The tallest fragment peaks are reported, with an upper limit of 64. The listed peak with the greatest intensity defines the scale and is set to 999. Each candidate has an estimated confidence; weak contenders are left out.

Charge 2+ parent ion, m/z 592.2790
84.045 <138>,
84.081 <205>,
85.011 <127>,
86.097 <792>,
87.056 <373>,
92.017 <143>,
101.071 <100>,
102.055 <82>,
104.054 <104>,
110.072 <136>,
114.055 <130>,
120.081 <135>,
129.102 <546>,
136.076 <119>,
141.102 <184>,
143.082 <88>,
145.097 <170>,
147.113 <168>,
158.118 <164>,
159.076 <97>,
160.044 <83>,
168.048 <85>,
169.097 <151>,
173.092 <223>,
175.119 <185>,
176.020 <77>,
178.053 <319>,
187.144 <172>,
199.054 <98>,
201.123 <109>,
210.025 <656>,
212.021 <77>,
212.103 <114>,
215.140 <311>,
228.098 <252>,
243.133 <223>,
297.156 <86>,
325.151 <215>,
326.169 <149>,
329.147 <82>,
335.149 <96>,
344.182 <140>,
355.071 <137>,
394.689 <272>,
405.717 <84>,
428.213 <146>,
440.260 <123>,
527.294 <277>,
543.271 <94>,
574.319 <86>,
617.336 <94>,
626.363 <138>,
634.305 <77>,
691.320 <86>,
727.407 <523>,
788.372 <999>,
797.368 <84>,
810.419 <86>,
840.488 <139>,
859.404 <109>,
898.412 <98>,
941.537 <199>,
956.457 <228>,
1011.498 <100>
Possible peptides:
#1 (ac)-ANPAPNLEC(cam)R	secure
Molecular formula: C48H78N16O17S; Calculated mass: 1182.5452 Da; Precursor mass error: -1.4 ppm; Explained intensity: 33%; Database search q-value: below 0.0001; Observed mass: 1182.543 Da
Peak annotations: {"y6": 788.372, "imm(L/I)": 86.097, "imm(N)": 87.056, "y6^2+": 394.689, "b2": 228.098, "y8": 956.457, "b3": 325.151, "y1": 175.119, "imm(E-18)": 84.045, "b1": 114.055, "y7": 859.404, "y2": 335.149, "y5": 691.320, "a3": 297.156, "imm(E)": 102.055}
Probably co-isolated: TAITYIDSDGK (2+, m/z 592.30): y1 147.113, b2 173.092, y6 634.305, y7 797.368, y8 898.412, y9 1011.498

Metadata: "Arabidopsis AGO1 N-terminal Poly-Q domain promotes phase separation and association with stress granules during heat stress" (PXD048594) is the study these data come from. Source species: Arabidopsis thaliana. The sample: material: seedlings, GFP immunoprecipitate. Proteins were subjected to digestion with trypsin. Recorded on Q Exactive Plus.